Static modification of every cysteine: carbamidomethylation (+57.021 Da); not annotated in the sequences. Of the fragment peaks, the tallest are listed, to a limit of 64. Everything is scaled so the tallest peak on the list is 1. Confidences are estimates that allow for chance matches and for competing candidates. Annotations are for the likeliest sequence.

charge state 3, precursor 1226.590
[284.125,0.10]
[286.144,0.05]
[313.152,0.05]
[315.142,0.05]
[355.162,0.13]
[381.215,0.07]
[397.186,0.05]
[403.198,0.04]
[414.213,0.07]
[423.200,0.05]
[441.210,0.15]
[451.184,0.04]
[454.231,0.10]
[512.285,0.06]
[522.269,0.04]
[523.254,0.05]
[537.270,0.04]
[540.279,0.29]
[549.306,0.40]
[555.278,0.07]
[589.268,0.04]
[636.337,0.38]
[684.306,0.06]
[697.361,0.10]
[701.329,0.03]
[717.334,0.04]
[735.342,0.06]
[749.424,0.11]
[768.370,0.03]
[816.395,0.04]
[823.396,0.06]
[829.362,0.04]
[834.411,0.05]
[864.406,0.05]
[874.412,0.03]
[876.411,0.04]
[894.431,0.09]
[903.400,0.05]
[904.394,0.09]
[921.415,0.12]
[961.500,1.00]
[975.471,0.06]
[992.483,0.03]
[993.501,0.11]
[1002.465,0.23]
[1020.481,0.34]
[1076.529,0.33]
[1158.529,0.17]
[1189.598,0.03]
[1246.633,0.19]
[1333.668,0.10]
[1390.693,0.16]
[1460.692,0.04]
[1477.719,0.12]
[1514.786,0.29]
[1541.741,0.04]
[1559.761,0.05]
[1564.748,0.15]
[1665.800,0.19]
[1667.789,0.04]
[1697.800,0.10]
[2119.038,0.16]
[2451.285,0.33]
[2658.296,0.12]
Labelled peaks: 381.215 y3; 549.306 y5; 636.337 y6; 749.424 y7; 961.500 y9; 1076.529 y10; 1189.598 y11; 1246.633 y12; 1333.668 y13; 1390.693 y14; 1477.719 y15; 1564.748 y16; 1665.800 y17; 2119.038 y22; 2658.296 y27; 315.142 b2; 414.213 b3; 701.329 b6; 921.415 b8; 1020.481 b9; 1460.692 b13; 1559.761 b14; 874.412 y18-NH3^2; 397.186 b3-NH3; 684.306 b6-NH3; 903.400 b8-H2O; 904.394 b8-NH3; 1002.465 b9-H2O; 1541.741 b14-H2O; 992.483 a9; 284.125 int(PAD); 313.152 int(PQS); 355.162 int(PADA); 403.198 int(PAYA); 441.210 int(PQSQ); 451.184 int(ADTY); 454.231 int(PADAV); 540.279 int(PQSQV); 555.278 int(PADAVT)
Possible identities:
#1 QWVADTYGVPQSQVPADAVTSSGSGLDPDISPAYAK (confidence 99%)
Calculated mass: 3676.7533 Da | Share of listed intensity explained: 74% | Bonds covered: 20 of 35 | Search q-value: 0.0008 | Protein: Potassium-transporting ATPase KdpC subunit (kdpC, A0ABY3Z1T3) | Location: 130-165 | Species: Streptomyces rimosus | Precursor neutral mass: 3676.748 Da

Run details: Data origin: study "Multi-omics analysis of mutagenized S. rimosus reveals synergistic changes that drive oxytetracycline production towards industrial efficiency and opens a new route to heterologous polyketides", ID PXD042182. The sample material stems from Streptomyces rimosus subsp. rimosus. The sample: material: cells. Proteolysis: trypsin. The instrument was Q Exactive HF. Multiply charged fragments may be listed at their singly charged m/z, since the data were charge-deconvoluted.